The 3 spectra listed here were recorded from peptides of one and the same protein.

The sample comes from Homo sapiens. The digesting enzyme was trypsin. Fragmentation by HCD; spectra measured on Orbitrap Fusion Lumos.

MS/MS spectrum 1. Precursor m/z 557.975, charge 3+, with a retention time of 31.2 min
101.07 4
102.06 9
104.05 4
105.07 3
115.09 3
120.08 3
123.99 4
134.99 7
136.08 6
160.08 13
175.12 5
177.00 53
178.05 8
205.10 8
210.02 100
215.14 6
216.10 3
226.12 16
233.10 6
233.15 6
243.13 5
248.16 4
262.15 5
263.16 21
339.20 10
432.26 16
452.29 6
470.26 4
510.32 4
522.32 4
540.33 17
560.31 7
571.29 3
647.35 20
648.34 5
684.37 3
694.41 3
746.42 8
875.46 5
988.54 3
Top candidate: MTPQLLLEVSQGLSR (confidence 0.99)
Ions assigned: [(175.12, "y1"), (262.15, "y2"), (432.26, "y4"), (560.31, "y5"), (647.35, "y6"), (746.42, "y7"), (875.46, "y8"), (988.54, "y9"), (233.10, "b2"), (571.29, "b5"), (684.37, "b6"), (205.10, "a2"), (339.20, "int PQL"), (452.29, "int PQLL"), (694.41, "int PQLLLE"), (101.07, "Q immonium"), (102.06, "E immonium"), (104.05, "M immonium")]

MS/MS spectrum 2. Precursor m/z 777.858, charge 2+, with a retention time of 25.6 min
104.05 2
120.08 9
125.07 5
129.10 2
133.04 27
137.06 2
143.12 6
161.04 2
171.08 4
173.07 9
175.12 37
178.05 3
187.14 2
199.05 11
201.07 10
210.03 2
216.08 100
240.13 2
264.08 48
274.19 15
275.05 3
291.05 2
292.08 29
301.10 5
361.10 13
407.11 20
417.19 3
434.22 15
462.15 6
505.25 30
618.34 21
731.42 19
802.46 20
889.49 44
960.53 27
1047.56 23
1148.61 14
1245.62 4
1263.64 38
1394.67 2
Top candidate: C[Carbamidomethyl]MS[Formyl]TSASALLAC[Carbamidomethyl]VR (confidence 0.90)
Ions assigned: [(175.12, "y1"), (274.19, "y2"), (434.22, "y3"), (505.25, "y4"), (618.34, "y5"), (731.42, "y6"), (802.46, "y7"), (889.49, "y8"), (960.53, "y9"), (1047.56, "y10"), (1148.61, "y11"), (1263.64, "y12"), (1394.67, "y13"), (292.08, "b2"), (407.11, "b3"), (417.19, "y3-NH3"), (1245.62, "y12-H2O"), (133.04, "a1"), (264.08, "a2"), (104.05, "M immonium")]

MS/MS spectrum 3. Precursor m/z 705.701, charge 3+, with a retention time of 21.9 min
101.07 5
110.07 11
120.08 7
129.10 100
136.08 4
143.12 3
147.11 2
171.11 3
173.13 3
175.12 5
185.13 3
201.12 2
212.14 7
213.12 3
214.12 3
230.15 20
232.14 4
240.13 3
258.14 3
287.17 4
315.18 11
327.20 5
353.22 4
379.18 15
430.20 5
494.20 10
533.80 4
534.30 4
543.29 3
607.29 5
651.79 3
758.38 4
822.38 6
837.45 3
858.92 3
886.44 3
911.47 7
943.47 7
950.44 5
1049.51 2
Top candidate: TKGLSILTHDVQSQLN[Deamidated]M[Oxidation]GR (confidence 0.99)
Ions assigned: [(175.12, "y1"), (232.14, "y2"), (379.18, "y3"), (494.20, "y4"), (607.29, "y5"), (822.38, "y7"), (950.44, "y8"), (1049.51, "y9"), (943.47, "y17^2"), (230.15, "b2"), (287.17, "b3"), (533.80, "b10^2"), (315.18, "y3-CH4SO"), (430.20, "y4-CH4SO"), (543.29, "y5-CH4SO"), (758.38, "y7-CH4SO"), (886.44, "y8-CH4SO"), (911.47, "y17-CH4SO^2"), (212.14, "b2-H2O"), (213.12, "b2-NH3"), (240.13, "int GLS-H2O"), (258.14, "int GLS"), (101.07, "Q immonium"), (110.07, "H immonium"), (534.30, "b10^2 M+1")]

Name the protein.
Talin rod domain-containing protein 1 (TLNRD1, Q9H1K6).

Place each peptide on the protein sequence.
TKGLSILTHDVQSQLNMGR (86-104), MTPQLLLEVSQGLSR (175-189), CMSTSASALLACVR (220-233).

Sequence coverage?
They cover 48 of 362 residues (13%).